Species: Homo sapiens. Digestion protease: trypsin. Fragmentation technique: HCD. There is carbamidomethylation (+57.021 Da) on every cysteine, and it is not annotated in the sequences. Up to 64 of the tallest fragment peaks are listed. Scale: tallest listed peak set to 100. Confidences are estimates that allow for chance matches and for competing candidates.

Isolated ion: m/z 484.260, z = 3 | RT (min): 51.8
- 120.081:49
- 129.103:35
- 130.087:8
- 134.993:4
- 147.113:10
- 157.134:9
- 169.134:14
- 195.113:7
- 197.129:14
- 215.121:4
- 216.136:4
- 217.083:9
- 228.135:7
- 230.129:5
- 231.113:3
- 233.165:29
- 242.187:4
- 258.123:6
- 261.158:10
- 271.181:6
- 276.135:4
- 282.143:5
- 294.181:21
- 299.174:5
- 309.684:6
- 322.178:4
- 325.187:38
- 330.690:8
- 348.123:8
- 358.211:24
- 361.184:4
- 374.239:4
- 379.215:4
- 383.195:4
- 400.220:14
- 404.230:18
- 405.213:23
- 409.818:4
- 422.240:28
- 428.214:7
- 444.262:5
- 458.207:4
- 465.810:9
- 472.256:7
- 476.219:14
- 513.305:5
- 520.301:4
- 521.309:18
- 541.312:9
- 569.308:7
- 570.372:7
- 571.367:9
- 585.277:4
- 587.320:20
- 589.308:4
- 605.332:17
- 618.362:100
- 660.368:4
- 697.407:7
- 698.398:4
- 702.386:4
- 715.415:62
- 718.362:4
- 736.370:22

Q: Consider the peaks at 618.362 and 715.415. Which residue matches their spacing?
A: The spacing of 97.053 matches proline (P), whose residue mass is 97.053.

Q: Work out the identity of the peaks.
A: y5 (618.362), y6 (715.415), imm F (120.081), internal-PVQ (325.187), y1-H2O (129.103), a2 (233.165), y3 (422.240), y6++ (358.211), y3-NH3 (405.213), b6 (736.370), y2 (294.181), b5-H2O (587.320), y4 (521.309), y3-H2O (404.230), b5 (605.332), internal-KSEM (476.219), internal-PV (197.129), internal-PV-CO (169.134), y1 (147.113), b2 (261.158), internal-SE (217.083), internal-SEM (348.123), y1-NH3 (130.087), internal-PVQF (472.256), internal-PP (195.113), internal-VQ (228.135), internal-PPVQF (569.308), y5++ (309.684), internal-KS (216.136), internal-QF (276.135), internal-LK (242.187), b6-H2O (718.362)

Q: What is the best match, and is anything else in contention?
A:
  FLKSEMPPVQFK	90%

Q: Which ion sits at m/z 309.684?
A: Ion y5++ is the peak at m/z 309.684: the last 5 residues (PVQFK), charge 2+.

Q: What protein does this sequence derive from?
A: Rap1 GTPase-GDP dissociation stimulator 1 (RAP1GDS1, P52306), residues 410 to 421.